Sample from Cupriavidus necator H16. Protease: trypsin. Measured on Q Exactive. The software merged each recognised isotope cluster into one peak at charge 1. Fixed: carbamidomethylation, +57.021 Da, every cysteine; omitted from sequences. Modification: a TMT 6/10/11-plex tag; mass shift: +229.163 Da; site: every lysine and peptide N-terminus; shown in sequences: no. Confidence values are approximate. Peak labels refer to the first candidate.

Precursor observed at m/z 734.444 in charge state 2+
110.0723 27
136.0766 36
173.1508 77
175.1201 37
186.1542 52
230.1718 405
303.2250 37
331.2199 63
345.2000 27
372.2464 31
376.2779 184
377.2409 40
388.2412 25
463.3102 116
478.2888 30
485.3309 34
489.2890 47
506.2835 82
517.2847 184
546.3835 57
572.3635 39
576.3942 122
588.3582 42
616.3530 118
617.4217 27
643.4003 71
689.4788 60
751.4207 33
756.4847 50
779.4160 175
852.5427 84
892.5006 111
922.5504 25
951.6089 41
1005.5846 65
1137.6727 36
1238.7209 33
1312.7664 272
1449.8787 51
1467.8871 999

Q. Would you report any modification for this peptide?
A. No modifications to list.

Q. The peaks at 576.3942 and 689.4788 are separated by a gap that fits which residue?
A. Delta = 113.0846; match: leucine or isoleucine (L/I) (residue mass 113.0841).

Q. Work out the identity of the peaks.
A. 1467.8871 [precursor+]; 230.1718 [cleaved tag]; 376.2779 [y1+]; 517.2847 [b3+]; 779.4160 [b5+]; 576.3942 [y3+]; 616.3530 [b4+]; 463.3102 [y2+]; 892.5006 [b6+]; 852.5427 [y5+]; 1005.5846 [b7+]; 331.2199 [b1+]; 689.4788 [y4+]; 489.2890 [a3+]; 588.3582 [a4+]; 951.6089 [y6+]; 303.2250 [a1+]; 136.0766 [Imm-Y]; 1137.6727 [y8+]; 751.4207 [a5+]; 388.2412 [b2+]

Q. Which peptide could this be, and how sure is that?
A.
- TGEVYILSK (confidence 0.99)

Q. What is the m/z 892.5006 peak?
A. For m/z 892.5006, the assignment is b6+: the first 6 residues (TGEVYI), charge 1+.

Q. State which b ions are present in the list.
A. b1, b2, b3, b4, b5, b6 and b7.